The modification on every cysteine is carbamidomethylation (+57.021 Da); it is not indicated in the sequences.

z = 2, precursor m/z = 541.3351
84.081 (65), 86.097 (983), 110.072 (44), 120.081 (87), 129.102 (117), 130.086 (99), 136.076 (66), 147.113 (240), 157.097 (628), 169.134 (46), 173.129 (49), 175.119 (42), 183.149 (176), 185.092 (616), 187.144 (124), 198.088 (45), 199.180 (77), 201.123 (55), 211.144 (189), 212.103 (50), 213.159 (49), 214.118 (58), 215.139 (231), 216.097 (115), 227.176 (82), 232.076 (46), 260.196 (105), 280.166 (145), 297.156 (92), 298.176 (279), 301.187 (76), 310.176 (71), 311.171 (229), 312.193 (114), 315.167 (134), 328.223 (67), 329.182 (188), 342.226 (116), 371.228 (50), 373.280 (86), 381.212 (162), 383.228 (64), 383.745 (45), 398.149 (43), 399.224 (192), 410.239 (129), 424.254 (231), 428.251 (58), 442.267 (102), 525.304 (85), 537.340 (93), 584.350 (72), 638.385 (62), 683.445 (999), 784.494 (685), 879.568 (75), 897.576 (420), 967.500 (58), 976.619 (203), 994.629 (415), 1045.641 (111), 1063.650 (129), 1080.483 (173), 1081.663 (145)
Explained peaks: y1 (147.113) | y2 (260.196) | y3 (373.280) | y6 (683.445) | y6++ (342.226) | y7 (784.494) | y8 (897.576) | y9 (994.629) | b2 (185.092) | b3 (298.176) | b4 (399.224) | y1-H2O (129.102) | y1-NH3 (130.086) | y7-H2O++ (383.745) | y8-H2O (879.568) | y9-H2O (976.619) | b3-H2O (280.166) | b4-H2O (381.212) | a2 (157.097) | a4 (371.228) | parent (1081.663) | internal PL-CO (183.149) | internal LT-CO (187.144) | internal LI-CO (199.180) | internal PL (211.144) | internal PN (212.103) | internal VL (213.159) | internal NV (214.118) | internal LT (215.139) | internal LI (227.176) | internal PNV (311.171) | internal PLT (312.193) | internal PNVL (424.254) | internal PNVLI (537.340) | imm K-NH3 (84.081) | imm L/I (86.097)
Top candidate: SPLTPNVLIK - near certain, 99%
Mods: none
Calculated mass: 1080.6543 Da
Error: +1.2 ppm
Explained intensity: 79%
Order taken from the database: P5-V7

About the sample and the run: The biological material was derived from Arabidopsis thaliana. Cleaved with trypsin. Instrument used: Q Exactive HF. Where isotope peaks gave a fragment's charge, it was converted to its singly charged m/z.